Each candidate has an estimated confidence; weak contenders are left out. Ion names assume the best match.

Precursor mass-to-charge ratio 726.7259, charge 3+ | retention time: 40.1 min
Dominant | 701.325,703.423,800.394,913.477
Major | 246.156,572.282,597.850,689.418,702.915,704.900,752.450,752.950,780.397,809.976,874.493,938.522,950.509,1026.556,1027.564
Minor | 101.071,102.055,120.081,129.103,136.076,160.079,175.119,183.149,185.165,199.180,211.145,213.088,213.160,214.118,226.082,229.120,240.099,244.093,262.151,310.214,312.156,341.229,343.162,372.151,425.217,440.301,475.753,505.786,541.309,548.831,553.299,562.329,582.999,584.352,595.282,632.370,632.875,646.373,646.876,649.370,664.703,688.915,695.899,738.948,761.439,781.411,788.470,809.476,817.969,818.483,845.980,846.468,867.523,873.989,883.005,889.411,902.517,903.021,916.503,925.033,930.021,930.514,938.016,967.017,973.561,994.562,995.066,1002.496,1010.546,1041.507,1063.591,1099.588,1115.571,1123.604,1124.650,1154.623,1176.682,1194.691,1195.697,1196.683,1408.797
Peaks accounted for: 175.119 (y1); 246.156 (y2); 595.282 (y5); 780.397 (y7); 950.509 (y9); 475.753 (y9++); 1063.591 (y10); 1176.682 (y11); 788.470 (y15++); 845.980 (y16++); 902.517 (y17++); 664.703 (y19+++); 244.093 (b3); 889.411 (b9); 1002.496 (b10); 1115.571 (b11); 873.989 (b17++); 967.017 (b19++); 226.082 (b3-H2O); 136.076 (Y immonium); 874.493 (b17++ isotope); 903.021 (y17++ isotope)
ID: ADGMLDKASILLGLGKYADAR
Confidence: 0.99
Could also be: -
Mods: none | Theoretical neutral mass: 2177.1514 Da | Precursor mass error: +2.0 ppm | Share of listed intensity explained: 18% | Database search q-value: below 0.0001
Likely co-fragmented peptide: IARVPSKEEIAPIVNEQLIVEFYSR [z=4] - 262.151 (y2); 341.229 (b3); 425.217 (y3); 440.301 (b4); 572.282 (y4); 701.325 (y5); 800.394 (y6); 913.477 (y7); 1026.556 (y8); 1154.623 (y9); 1194.691 (b11)

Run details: Organism: Akkermansia muciniphila ATCC BAA-835. Experimental condition: strain: MucT (ATCC BAA-835); material: cells; medium: basal medium; treatment: vehicle control; time: 21 h. Enzyme used for proteolysis: trypsin. Acquired on Orbitrap Exploris 480 with HCD.